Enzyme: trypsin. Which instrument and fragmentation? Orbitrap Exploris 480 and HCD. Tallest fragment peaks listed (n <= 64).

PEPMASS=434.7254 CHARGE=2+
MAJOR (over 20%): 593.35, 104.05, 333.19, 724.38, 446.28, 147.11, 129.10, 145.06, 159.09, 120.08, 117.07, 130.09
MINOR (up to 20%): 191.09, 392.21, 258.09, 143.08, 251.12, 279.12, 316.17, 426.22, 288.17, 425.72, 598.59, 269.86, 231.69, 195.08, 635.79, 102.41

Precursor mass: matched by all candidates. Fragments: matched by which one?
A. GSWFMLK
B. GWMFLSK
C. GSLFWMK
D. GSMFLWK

GSMFLWK, choice D. The b and y ions that match come to 3 for A, 1 for B, 3 for C and 6 for D.

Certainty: confident
What each peak is:
104.05	immonium M
117.07	a2
120.08	immonium F
129.10	y1-H2O
130.09	y1-NH3
145.06	b2
147.11	y1
159.09	immonium W
251.12	internal-MF-CO
258.09	b3-H2O
279.12	internal-MF
316.17	y2-NH3
333.19	y2
425.72	parent-H2O++
446.28	y3
593.35	y4
724.38	y5